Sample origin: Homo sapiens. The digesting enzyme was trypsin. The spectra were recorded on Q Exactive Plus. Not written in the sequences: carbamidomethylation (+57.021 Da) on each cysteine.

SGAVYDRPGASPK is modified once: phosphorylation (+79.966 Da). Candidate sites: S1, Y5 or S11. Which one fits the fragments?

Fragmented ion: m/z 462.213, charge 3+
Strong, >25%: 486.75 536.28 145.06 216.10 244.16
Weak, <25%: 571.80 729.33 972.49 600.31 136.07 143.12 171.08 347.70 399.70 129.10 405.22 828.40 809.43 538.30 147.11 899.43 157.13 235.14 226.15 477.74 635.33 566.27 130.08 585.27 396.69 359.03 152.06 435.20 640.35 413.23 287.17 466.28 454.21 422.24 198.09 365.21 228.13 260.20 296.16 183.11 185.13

A fit to y_7++ at 396.69 and y_8++ at 454.21 is obtained with S11 and not with Y5. Agreement with b_2+ at 145.06, b_3+ at 216.10 and y_10++ at 585.27 is found for S11 but not for S1. SGAVYDRPGAS(ph)PK, with S11 as the site.

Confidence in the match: secure, 99%
Fragment matches: 129.10 (y_1-H2O+); 130.08 (y_1-NH3+); 145.06 (b_2+); 147.11 (y_1+); 198.09 (b_3-H2O+); 216.10 (b_3+); 226.15 (y_2-H2O+); 228.13 (int. GAV); 244.16 (y_2+); 347.70 (y_7-H3PO4++); 396.69 (y_7++); 405.22 (y_8-H3PO4++); 435.20 (int. YDR); 454.21 (y_8++); 486.75 (y_9-H3PO4++); 536.28 (y_10-H3PO4++); 538.30 (y_6-H3PO4+); 571.80 (y_11-H3PO4++); 585.27 (y_10++); 600.31 (y_12-H3PO4++); 809.43 (y_8-H3PO4+); 828.40 (b_8-H2O+); 972.49 (y_9-H3PO4+)